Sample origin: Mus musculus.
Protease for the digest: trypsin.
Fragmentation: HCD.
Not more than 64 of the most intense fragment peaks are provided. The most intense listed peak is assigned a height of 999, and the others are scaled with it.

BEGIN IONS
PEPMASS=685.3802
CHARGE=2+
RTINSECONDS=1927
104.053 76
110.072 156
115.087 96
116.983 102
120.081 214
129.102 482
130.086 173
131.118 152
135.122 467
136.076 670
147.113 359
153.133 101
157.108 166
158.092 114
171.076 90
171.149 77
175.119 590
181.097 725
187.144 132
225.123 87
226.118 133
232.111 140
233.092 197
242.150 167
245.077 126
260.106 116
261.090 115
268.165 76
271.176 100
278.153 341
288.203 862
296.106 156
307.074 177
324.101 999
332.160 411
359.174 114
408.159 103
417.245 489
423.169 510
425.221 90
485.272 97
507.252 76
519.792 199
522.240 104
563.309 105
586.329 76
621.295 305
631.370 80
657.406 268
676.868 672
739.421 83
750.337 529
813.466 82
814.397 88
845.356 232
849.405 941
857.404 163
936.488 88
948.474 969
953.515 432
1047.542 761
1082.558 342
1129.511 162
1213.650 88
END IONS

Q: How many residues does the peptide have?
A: The peptide has 11 residues.

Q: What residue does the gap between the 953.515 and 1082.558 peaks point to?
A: A difference of 129.043 is observed; it matches glutamate (E), residue mass 129.043.

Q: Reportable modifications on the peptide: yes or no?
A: No.

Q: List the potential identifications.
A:
- RQNQIVVDEIR (confidence 0.99)

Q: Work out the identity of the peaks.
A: {"y2": 288.203, "prec-17(2+)": 676.868, "y1": 175.119, "y3": 417.245, "b8": 953.515, "b9": 1082.558, "y1-18": 157.108, "y1-17": 158.092, "y2-17": 271.176, "y10": 1213.650, "b8-17": 936.488, "b6": 739.421}